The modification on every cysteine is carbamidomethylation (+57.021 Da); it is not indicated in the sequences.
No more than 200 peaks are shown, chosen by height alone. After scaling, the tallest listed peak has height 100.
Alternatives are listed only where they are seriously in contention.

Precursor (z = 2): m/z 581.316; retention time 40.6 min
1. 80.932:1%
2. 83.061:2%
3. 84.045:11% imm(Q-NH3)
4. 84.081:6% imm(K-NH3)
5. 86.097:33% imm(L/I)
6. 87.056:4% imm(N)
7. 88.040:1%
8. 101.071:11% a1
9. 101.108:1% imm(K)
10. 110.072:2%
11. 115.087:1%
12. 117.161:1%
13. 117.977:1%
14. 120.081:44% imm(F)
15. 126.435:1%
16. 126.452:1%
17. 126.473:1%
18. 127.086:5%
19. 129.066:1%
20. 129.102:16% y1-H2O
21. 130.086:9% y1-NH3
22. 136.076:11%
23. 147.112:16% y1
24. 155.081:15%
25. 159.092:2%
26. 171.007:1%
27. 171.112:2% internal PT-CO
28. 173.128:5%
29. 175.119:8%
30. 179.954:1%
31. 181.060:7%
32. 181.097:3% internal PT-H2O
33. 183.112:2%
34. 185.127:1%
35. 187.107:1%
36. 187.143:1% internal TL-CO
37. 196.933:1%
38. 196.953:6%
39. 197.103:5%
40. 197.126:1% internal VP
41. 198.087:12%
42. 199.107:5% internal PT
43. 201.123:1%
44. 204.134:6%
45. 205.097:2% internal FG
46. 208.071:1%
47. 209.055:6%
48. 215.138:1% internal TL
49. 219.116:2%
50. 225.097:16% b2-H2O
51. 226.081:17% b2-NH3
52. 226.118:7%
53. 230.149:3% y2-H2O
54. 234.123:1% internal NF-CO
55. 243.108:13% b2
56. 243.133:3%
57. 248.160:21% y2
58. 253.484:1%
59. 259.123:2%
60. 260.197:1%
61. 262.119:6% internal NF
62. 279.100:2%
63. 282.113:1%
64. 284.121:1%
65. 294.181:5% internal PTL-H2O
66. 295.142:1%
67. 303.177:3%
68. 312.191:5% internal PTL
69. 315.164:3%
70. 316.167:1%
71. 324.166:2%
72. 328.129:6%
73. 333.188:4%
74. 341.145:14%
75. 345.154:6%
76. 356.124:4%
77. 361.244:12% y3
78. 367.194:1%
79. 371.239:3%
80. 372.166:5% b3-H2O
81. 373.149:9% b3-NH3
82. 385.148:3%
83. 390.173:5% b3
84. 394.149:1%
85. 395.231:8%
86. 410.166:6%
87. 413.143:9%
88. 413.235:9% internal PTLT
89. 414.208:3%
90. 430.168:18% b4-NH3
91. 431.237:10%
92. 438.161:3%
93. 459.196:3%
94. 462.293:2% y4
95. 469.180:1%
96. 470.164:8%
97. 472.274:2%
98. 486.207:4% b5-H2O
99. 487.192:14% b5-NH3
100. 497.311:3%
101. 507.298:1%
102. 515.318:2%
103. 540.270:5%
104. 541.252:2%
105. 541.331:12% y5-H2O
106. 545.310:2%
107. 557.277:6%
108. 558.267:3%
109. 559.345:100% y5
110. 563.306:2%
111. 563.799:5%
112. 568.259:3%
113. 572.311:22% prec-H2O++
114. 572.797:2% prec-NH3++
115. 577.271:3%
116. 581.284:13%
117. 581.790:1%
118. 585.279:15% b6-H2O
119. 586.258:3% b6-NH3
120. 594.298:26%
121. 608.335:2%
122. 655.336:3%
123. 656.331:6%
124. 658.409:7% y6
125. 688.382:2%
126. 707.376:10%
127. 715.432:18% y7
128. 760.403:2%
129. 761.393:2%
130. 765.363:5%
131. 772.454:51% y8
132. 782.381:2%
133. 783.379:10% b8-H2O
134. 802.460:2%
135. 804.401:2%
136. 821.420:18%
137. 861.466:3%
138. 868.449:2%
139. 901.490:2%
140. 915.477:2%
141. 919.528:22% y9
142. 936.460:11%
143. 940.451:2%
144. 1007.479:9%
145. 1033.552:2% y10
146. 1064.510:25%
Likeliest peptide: QNFGGVPTLTK
Confidence: 99%
PTMs: none; Theoretical neutral mass: 1160.6190 Da; Backbone bonds with an ion: 10 of 10; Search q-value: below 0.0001

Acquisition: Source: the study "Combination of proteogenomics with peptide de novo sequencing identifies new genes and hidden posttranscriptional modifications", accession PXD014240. The sample was prepared from Sordaria macrospora. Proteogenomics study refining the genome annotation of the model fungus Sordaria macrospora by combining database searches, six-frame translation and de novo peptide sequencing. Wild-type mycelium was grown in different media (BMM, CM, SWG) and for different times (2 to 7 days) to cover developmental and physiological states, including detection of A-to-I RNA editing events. The proteins had been digested by trypsin.